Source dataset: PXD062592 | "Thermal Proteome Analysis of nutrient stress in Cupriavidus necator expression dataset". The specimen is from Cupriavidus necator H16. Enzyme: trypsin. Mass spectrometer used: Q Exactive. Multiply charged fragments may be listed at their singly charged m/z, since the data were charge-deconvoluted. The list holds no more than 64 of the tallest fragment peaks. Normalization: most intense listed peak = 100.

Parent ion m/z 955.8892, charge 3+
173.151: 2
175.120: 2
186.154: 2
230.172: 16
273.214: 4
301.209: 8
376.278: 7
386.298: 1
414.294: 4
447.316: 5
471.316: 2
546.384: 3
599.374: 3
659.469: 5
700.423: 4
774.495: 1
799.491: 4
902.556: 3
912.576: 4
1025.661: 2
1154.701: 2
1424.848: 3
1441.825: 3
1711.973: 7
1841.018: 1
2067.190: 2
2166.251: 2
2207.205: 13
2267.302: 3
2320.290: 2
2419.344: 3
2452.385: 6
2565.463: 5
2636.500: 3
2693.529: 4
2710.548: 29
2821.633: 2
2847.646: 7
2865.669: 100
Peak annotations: y1 +K[+229.1629] at 376.278; y2 +A at 447.316; y3 +V at 546.384; y4 +I at 659.469; y5 +D at 774.495; y7 +GA at 902.556; y14 at 1441.825; y16 +NR at 1711.973; y17 +E at 1841.018; y19 +LI at 2067.190; y20 +V at 2166.251; y21 +T at 2267.302; y23 +GQ at 2452.385; y24 +L at 2565.463; b1 +[+229.1629]-A at 301.209; b2 +L at 414.294; b3 +G at 471.316; b4 +Q at 599.374; b5 +T at 700.423; b6 +V at 799.491; b7 +L at 912.576; b8 +I at 1025.661; b9 +E at 1154.701; b11 +NR at 1424.848; b21 at 2207.205; b22 +I at 2320.290; b23 +V at 2419.344; a1 at 273.214; a2 at 386.298; parent at 2865.669; whole tag at 230.172
Top candidate: [+229.1629]-ALGQTVLIENRPGAGGTVGADIVAK[+229.1629] 99%
Modified residues: a TMT 6/10/11-plex tag on the N-terminus and a TMT 6/10/11-plex tag on K25
Formula: C120[13C]8H219N33[15N]2O38
Precursor mass error: -1.1 ppm
Explained intensity: 82%
Bonds covered: 16 of 24
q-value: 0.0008
Measured neutral mass: 2864.646 Da
Order taken from the database: N10-R11, P12-V18, G19-A20